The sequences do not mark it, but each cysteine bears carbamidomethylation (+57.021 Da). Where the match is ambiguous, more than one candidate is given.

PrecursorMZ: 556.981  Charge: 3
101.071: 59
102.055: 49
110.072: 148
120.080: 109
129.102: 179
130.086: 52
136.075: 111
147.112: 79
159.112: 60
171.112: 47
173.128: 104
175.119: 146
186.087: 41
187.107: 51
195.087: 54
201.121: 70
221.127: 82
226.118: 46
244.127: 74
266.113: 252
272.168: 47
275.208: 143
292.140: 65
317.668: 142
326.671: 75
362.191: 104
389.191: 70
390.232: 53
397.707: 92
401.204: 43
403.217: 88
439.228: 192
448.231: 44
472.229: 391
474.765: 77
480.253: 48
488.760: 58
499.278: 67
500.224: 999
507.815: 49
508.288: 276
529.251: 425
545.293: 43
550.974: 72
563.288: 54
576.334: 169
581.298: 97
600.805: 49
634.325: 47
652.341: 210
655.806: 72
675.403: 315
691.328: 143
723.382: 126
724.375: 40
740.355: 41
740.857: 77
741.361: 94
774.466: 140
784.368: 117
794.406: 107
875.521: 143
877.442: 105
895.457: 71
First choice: HGLTATAAATVVSVDKK
Match confidence: 0.99
Next best: nothing close
Modifications: none
Elemental formula: C72H125N21O24
Calculated monoisotopic mass: 1667.9206 Da
Explained intensity: 43%
Backbone bonds with an ion: 12 of 16
Ion assignments: 110.072 [H immonium] | 129.102 [y1-18] | 130.086 [y1-17] | 147.112 [y1] | 187.107 [y3-17^2] | 195.087 [b2] | 226.118 [internal ATA-18] | 244.127 [internal ATA] | 275.208 [y2] | 317.668 [b7-18^2] | 326.671 [b7^2] | 362.191 [b8^2] | 390.232 [y3] | 397.707 [b9^2] | 439.228 [b10-18^2] | 448.231 [b10^2] | 480.253 [b5] | 488.760 [b11-18^2] | 550.974 [prec-18^3] | 563.288 [b6-18] | 576.334 [y5] | 581.298 [b6] | 634.325 [b7-18] | 652.341 [b7] | 675.403 [y6] | 723.382 [b8] | 774.466 [y7] | 794.406 [b9] | 875.521 [y8] | 877.442 [b10-18] | 895.457 [b10]

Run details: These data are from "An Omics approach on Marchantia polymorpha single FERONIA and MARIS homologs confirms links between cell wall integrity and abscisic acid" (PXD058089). Sample: Marchantia polymorpha. The protease here was trypsin. Which instrument and fragmentation? Q Exactive Plus and HCD.